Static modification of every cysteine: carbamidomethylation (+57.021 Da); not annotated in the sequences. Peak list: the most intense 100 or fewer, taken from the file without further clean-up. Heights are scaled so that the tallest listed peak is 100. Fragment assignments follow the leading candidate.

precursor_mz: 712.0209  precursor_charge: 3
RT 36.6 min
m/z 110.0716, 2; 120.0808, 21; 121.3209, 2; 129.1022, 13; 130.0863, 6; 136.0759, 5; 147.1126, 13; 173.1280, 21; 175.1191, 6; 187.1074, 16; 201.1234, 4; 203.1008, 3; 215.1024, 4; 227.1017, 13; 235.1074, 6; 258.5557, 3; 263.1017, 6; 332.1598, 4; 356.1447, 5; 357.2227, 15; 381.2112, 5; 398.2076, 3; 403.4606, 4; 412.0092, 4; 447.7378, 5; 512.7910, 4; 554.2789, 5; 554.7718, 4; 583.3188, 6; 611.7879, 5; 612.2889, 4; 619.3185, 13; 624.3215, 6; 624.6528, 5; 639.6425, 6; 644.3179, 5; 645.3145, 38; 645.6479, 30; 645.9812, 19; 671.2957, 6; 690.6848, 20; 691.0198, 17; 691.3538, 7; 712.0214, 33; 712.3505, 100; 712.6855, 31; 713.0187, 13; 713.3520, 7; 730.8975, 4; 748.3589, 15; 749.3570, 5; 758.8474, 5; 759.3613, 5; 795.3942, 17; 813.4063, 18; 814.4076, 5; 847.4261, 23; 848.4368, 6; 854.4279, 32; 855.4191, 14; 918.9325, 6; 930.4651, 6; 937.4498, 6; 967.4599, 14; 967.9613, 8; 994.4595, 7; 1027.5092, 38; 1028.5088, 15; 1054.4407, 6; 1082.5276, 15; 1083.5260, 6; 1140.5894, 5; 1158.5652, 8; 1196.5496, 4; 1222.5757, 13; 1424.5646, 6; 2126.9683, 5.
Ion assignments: y1 +K 147.1126; y3 +SF 381.2112; y5 +HT 619.3185; y6 +E 748.3589; y7 +V 847.4261; y8 +M[Oxidation] 994.4595; y9^2 +L 554.2789; y10 +D 1222.5757; y10^2 611.7879; b3 +RSL 357.2227; b5 +PE 583.3188; b7 +ET 813.4063; b9 +VD 1027.5092; b10 +L 1140.5894; b11^2 +M[Oxidation] 644.3179; y1-H2O 129.1022; y1-NH3 130.0863; y8-CH4SO 930.4651; y16-NH3^2 937.4498; b7-H2O 795.3942; b7-H2O^2 398.2076; b8-H2O^2 447.7378; prec-CH4SO^3 690.6848; prec^3 712.0214; internal SL-CO 173.1280; internal VD-CO 187.1074; internal SL 201.1234; internal VD 215.1024; internal PE 227.1017; internal SF 235.1074; internal PEE 356.1447; immonium H 110.0716; immonium F 120.0808; y10^2 iso1 612.2889; prec-CH4SO^3 iso1 691.0198; prec-CH4SO^3 iso2 691.3538; y6 iso1 749.3570; b7 iso1 814.4076; y7 iso1 848.4368; b9 iso1 1028.5088
Rank 1: RSLPEETVDLM[Oxidation]VEHTSFK [confident, 99%]
Mods: oxidation on M11
Chemical formula: C92H148N24O32S
Theoretical neutral mass: 2133.0412 Da
Precursor mass error: -0.2 ppm
Bonds covered: 11 of 17
Source protein: Sulfotransferase 1A2 (SULT1A2, P50226)
Taxon: Homo sapiens
Precursor neutral mass: 2133.041 Da

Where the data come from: Biological source: Homo sapiens. Peptide fragmentation: HCD.